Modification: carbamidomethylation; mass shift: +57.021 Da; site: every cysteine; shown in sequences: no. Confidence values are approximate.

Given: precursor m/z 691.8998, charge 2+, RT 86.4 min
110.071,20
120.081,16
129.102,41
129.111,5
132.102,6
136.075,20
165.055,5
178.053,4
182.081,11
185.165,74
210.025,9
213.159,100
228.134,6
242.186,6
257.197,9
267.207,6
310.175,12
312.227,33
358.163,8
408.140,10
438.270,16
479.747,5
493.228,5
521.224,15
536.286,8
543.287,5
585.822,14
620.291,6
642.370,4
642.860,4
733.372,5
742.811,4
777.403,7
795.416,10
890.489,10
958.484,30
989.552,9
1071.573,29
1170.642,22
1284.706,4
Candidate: VLVLYDEIKKY, confident, 99%
Modified residues: none
Formula: C67H107N13O18
Monoisotopic mass: 1381.7857 Da
Backbone bonds with an ion: 8 of 10
Order taken from the database: D6-I8
Ions assigned: 182.08: y1, 310.18: y2, 438.27: y3, 795.42: y6, 958.48: y7, 479.75: y7(2+), 1071.57: y8, 536.29: y8(2+), 1170.64: y9, 585.82: y9(2+), 642.37: y10(2+), 213.16: b2, 312.23: b3, 777.40: y6-18, 185.17: a2, 242.19: IK internal, 257.20: KK internal, 358.16: DEI internal, 408.14: YDE internal, 521.22: LYDE internal, 136.08: immonium Y

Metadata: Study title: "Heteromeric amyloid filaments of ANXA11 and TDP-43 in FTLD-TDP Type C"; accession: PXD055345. The sample was obtained from Homo sapiens. Sample conditions: material: prefrontal cortex, sarkosyl-insoluble filament extract; clinical group: FTLD-TDP type C; extract: sarkosyl-insoluble, chymotrypsin digest; fraction: 1. The protease used was chymotrypsin. Run on Q Exactive Plus, fragmented with HCD.